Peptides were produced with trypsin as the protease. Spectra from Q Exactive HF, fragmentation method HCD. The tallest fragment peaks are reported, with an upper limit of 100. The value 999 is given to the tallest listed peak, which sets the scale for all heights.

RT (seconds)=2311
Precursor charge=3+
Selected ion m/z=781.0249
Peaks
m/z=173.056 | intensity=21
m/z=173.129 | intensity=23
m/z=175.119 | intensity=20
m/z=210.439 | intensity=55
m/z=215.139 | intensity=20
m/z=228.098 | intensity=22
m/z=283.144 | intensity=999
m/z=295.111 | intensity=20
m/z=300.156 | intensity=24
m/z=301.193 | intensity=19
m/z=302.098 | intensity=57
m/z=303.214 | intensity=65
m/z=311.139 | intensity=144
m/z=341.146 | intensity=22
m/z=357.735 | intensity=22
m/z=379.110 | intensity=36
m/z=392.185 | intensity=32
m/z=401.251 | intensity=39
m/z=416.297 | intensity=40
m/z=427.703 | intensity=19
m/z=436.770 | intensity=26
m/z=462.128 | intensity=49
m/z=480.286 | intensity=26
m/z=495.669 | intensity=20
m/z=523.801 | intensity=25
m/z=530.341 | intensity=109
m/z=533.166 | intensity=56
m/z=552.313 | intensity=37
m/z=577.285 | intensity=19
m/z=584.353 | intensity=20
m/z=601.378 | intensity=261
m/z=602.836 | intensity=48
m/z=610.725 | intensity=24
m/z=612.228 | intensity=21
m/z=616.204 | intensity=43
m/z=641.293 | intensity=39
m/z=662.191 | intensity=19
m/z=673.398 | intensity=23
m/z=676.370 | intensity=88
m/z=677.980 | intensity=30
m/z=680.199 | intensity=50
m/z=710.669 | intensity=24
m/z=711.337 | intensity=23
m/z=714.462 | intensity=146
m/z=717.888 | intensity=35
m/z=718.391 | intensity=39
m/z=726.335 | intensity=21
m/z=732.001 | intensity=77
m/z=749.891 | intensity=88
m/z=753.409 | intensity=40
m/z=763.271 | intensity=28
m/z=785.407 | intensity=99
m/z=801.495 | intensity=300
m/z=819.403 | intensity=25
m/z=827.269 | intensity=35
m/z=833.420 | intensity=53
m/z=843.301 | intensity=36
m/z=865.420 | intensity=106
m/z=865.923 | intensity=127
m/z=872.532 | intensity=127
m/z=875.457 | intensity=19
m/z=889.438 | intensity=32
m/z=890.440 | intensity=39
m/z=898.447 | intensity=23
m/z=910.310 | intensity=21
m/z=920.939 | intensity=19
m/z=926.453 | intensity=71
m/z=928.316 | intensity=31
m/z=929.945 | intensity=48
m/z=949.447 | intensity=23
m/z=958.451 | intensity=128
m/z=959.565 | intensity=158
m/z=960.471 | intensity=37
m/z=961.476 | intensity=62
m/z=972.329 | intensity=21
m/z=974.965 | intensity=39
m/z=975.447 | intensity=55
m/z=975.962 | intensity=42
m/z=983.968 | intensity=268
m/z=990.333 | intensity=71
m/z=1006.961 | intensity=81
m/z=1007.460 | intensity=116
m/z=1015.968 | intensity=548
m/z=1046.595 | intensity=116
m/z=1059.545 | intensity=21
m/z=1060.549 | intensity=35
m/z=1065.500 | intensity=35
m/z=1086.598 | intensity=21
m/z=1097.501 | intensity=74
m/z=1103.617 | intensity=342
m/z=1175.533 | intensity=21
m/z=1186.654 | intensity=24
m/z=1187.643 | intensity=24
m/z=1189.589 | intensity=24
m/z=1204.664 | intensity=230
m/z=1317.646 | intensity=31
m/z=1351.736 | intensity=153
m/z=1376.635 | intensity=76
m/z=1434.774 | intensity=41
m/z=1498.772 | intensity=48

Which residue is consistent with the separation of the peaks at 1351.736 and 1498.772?
A gap of 147.036 fits methionine (M) with oxidation, residue mass 147.035.

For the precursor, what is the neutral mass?
It is 2340.053 Da, since (m/z − 1.00728) × 3 gives that value.

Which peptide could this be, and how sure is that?
FYN[Deamidated]GEC[Carbamidomethyl]AM[Oxidation]FTGSSASLANIRK (prob. 0.99)

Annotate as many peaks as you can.
283.144 (a2) | 1015.968 (y19++) | 1103.617 (y11) | 801.495 (y7) | 983.968 (y19-CH4SO++) | 601.378 (y5) | 1204.664 (y12) | 959.565 (y9) | 1351.736 (y13) | 714.462 (y6) | 311.139 (b2) | 958.451 (y18++) | 872.532 (y8) | 865.923 (y16++ isotope) | 1046.595 (y10) | 1007.460 (y19-NH3++) | 530.341 (y4) | 865.420 (y16++) | 785.407 (y15++) | 676.370 (y13++) | 749.891 (y14++) | 1006.961 (y19-H2O++) | 732.001 (y20+++) | 1097.501 (y20++) | 990.333 (b8) | 926.453 (y18-CH4SO++) | 303.214 (y2) | 302.098 (internal-N[Deamidated]GE) | 833.420 (y16-CH4SO++) | 462.128 (internal-N[Deamidated]GEC[Carbamidomethyl]) | 1498.772 (y14) | 602.836 (y12++) | 929.945 (y17++) | 1434.774 (y14-CH4SO) | 416.297 (y3) | 753.409 (y15-CH4SO++) | 401.251 (y7++) | 718.391 (y14-CH4SO++ isotope) | 552.313 (y11++) | 379.110 (internal-C[Carbamidomethyl]AM[Oxidation]) | 843.301 (b7) | 717.888 (y14-CH4SO++) | 1065.500 (y20-CH4SO++) | 436.770 (y8++) | 480.286 (y9++) | 523.801 (y10++) | 1187.643 (y12-NH3) | 1186.654 (y12-H2O) | 949.447 (y18-H2O++) | 357.735 (y6++) | 1086.598 (y11-NH3) | 173.056 (internal-N[Deamidated]G) | 612.228 (b5) | 972.329 (b8-H2O) | 295.111 (internal-M[Oxidation]F) | 584.353 (y5-NH3) | 920.939 (y17-H2O++) | 301.193 (y5++)